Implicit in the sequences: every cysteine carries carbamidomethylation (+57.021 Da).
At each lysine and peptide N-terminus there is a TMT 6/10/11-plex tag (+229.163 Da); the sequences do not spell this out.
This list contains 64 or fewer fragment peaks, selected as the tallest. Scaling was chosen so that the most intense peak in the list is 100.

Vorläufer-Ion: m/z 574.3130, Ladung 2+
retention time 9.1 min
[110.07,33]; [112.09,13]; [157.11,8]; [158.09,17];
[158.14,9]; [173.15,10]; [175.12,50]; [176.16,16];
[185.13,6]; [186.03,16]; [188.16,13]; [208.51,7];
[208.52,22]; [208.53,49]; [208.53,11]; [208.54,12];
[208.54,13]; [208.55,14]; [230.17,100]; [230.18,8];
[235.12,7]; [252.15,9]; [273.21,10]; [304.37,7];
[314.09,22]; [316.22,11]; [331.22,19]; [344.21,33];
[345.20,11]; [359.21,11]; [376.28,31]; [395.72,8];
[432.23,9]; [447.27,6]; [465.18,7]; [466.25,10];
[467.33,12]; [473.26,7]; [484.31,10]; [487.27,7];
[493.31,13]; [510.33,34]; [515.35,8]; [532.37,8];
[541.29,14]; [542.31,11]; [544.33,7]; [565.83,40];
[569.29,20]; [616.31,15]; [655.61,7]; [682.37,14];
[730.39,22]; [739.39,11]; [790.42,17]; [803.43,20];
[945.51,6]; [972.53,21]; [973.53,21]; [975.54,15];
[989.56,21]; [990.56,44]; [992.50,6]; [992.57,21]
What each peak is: [(175.12, "y1 +R"), (466.25, "y4 +GPH"), (803.43, "y7 +SHL"), (345.20, "b1 +D"), (432.23, "b2 +S"), (569.29, "b3 +H"), (682.37, "b4 +L"), (739.39, "b5 +G"), (157.11, "y1-H2O"), (158.09, "y1-NH3"), (541.29, "a3"), (110.07, "imm. H"), (112.09, "imm. R-NH3"), (230.17, "whole tag")]
Rank 1: DSHLGPHR
Assignment confidence: confident
Monoisotopic mass: 1146.6097 Da
Explained intensity: 30%
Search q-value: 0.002
Source protein: Presenilin-1 (PSEN1, P49768)
Residues: 345-352
Taxon: Homo sapiens
Neutral mass: 1146.611 Da
Order not fixed by the main ion series: P6-H7

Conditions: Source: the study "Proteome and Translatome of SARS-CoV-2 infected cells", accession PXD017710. The sample analysed here came from Homo sapiens. The sample: run type: fraction series; material: cells; fraction: 2. Protease for the digest: trypsin. Spectra from Q Exactive HF, fragmentation method HCD.